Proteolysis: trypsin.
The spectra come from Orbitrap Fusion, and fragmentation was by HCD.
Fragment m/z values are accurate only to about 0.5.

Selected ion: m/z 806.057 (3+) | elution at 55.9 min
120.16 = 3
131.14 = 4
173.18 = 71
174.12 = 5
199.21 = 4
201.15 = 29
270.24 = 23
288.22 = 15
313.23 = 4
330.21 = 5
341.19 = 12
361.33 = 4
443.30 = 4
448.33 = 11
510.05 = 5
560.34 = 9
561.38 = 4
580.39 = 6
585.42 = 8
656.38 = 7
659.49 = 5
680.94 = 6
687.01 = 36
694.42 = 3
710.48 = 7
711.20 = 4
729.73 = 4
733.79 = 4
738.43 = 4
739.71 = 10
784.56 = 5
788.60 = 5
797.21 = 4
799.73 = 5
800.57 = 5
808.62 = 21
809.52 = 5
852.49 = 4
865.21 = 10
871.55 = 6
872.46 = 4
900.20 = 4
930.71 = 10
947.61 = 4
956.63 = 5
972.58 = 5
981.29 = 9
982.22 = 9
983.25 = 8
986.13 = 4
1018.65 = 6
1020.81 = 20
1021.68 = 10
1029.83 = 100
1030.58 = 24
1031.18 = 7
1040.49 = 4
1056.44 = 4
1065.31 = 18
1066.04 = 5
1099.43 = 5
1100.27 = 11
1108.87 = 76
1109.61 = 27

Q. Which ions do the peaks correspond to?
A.
1029.83 y19++
1108.87 y21++
173.18 a2+
687.01 y19+++
201.15 b2+
270.24 b3-H2O+
808.62 y15++
1020.81 y19-H2O++
1065.31 y20++
288.22 b3+
341.19 b4-H2O+
448.33 y4+
739.71 y21+++ or y14++
865.21 y16++
930.71 y17++
981.29 y18++
585.42 y5+
656.38 y6+
871.55 y8+
1018.65 y9+
784.56 y7+
872.46 y8+ 13C
361.33 y3+
120.16 imm F

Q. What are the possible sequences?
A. SLSAPTMLHNSSGDFSQAHSTLK
Probability correct: 0.99